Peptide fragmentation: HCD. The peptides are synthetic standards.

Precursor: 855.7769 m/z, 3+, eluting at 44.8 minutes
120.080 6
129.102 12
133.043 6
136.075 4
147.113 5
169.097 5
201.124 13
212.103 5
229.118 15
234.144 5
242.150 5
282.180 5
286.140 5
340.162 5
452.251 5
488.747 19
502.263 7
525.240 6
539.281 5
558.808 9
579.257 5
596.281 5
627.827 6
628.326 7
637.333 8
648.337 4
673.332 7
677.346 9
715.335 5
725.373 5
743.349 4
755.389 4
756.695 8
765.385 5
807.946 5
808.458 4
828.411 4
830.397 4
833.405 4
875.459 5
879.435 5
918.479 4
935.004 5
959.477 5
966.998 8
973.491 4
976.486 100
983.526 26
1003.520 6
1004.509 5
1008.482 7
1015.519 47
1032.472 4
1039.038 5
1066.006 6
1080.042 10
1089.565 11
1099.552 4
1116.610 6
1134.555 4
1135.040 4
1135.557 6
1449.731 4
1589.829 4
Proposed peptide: VEGFSKVQQLC[+57.0215]SLIPNQNAAFSK
Estimated probability: 99%
Formula: C113H181N31O35S
Theoretical neutral mass: 2564.3057 Da
Share of listed intensity explained: 55%
Bonds covered: 14 of 22
Observed mass: 2564.309 Da
Assignments: 120.080 [Imm-F], 129.102 [y(1)-H2O], 133.043 [Imm-C(cam)], 147.113 [y(1)], 201.124 [a(2)], 212.103 [int. PN], 229.118 [b(2)], 234.144 [y(2)], 242.150 [int. QL], 286.140 [b(3)], 340.162 [int. PNQ], 452.251 [y(4)], 488.747 [y(9)²⁺], 502.263 [b(9)²⁺], 525.240 [int. PNQNA], 558.808 [b(10)²⁺], 596.281 [int. PNQNAA], 637.333 [y(6)], 648.337 [b(6)], 673.332 [b(12)-H2O²⁺], 725.373 [y(13)²⁺], 765.385 [y(7)], 875.459 [b(8)], 879.435 [y(8)], 976.486 [y(9)], 1003.520 [b(9)], 1089.565 [y(10)], 1116.610 [b(10)], 1449.731 [y(13)], 1589.829 [b(14)]